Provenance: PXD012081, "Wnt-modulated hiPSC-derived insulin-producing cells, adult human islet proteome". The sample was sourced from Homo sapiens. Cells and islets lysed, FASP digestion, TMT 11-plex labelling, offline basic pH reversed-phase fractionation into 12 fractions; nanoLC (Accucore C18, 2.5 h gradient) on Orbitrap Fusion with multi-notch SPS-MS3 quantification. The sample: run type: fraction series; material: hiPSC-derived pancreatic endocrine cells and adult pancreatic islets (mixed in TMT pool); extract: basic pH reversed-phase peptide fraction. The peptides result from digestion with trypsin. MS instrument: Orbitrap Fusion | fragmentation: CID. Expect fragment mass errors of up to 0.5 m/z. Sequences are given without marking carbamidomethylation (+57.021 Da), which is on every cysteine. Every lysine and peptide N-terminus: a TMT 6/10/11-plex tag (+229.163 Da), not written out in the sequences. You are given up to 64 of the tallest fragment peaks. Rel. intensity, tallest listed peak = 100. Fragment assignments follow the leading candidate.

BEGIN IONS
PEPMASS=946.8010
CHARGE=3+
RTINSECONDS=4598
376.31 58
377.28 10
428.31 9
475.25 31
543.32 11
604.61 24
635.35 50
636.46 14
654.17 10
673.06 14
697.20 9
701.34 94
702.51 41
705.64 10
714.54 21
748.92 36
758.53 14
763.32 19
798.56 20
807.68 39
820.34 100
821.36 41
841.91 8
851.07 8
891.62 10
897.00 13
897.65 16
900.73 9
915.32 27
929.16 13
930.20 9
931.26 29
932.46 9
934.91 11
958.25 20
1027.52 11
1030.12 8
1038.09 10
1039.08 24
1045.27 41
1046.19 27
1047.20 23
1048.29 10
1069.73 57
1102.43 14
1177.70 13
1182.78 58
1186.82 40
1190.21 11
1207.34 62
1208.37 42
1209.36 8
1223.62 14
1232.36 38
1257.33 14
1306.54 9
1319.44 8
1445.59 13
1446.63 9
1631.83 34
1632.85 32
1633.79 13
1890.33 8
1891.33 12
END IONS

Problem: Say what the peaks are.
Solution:
m/z 376.31: y1 +K
m/z 475.25: y2 +V
m/z 635.35: y3 +C
m/z 763.32: y4 +Q
m/z 820.34: y5 +G
m/z 1207.34: y8 +CVQ
m/z 1306.54: y9 +V
m/z 697.20: y10(2+) +S
m/z 897.65: y14(2+)
m/z 1069.73: y17(2+) +PCS
m/z 428.31: b2 +VV
m/z 543.32: b3 +D
m/z 701.34: b5 +GT
m/z 798.56: b6 +P
m/z 958.25: b7 +C
m/z 1045.27: b8 +S
m/z 1257.33: b10 +PD
m/z 673.06: b11(2+) +S
m/z 1445.59: b12 +T
m/z 1631.83: b14 +SV
m/z 1102.43: b19(2+)
m/z 1182.78: b20(2+) +C
m/z 1232.36: b21(2+) +V
m/z 1027.52: b8-H2O
m/z 714.54: b12-H2O(2+)
m/z 807.68: b14-H2O(2+)
m/z 377.28: y1 13C
m/z 636.46: y3 13C
m/z 702.51: b5 13C
m/z 821.36: y5 13C
m/z 1046.19: b8 13C
m/z 1208.37: y8 13C
m/z 1446.63: b12 13C
m/z 1632.85: b14 13C

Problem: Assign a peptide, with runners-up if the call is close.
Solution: VVDGTPCSPDSTSVCVQGQCVK
Match probability: 0.99

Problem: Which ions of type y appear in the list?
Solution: y1, y2, y3, y4, y5, y8, y9, y10, y14 and y17.

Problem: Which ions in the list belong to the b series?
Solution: b2, b3, b5, b6, b7, b8, b10, b11, b12, b14, b19, b20 and b21.